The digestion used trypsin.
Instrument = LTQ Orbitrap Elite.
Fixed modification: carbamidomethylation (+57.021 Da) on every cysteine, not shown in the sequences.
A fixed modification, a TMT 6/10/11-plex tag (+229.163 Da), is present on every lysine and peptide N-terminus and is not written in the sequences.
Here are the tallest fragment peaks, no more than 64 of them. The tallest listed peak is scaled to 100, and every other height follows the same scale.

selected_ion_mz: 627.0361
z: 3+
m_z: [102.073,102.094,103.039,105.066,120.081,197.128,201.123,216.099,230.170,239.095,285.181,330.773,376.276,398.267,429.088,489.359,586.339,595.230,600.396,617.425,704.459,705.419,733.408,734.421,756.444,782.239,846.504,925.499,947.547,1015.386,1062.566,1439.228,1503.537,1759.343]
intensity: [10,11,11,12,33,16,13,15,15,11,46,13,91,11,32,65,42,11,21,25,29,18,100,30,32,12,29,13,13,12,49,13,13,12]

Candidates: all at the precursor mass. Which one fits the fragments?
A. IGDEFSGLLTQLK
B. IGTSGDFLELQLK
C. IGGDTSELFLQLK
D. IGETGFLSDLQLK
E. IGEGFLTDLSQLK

E
b and y ions with a match: 3 for A, 3 for B, 3 for C, 4 for D and 6 for E.

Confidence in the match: firm
Fragment assignments: 376.276 is y1 | 489.359 is y2 | 586.339 is b4 | 733.408 is b5 | 947.547 is b7 | 1062.566 is b8 | 600.396 is y3-NH3 | 201.123 is int(LS) | 216.099 is int(SQ) | 120.081 is immonium F | 230.170 is tag ion